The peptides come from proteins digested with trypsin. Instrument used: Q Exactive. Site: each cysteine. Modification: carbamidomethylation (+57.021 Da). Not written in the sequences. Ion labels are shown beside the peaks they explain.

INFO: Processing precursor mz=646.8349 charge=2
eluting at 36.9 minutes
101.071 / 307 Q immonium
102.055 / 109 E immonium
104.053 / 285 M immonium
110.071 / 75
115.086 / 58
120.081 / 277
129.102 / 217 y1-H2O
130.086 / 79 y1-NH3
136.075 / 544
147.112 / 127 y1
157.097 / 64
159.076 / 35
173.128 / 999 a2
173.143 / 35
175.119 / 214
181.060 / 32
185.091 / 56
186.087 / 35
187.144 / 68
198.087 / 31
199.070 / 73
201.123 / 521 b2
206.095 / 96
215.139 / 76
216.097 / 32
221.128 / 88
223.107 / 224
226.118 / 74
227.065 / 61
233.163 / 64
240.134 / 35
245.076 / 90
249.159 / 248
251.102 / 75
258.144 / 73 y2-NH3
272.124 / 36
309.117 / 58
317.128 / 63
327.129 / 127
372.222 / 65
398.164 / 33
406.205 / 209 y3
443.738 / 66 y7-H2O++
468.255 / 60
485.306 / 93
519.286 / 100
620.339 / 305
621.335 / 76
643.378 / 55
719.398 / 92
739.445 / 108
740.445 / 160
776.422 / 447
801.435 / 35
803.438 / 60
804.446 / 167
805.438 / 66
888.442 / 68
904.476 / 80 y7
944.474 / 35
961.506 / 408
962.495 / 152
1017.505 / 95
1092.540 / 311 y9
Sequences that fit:
1. TVTSRNVEMQK, probability 90%
Theoretical neutral mass: 1291.6554 Da | Precursor error: -0.1 ppm | Intensity explained: 37% | Stretches of unproven order: T1-V2, T3-S4, R5-E8, M9-Q10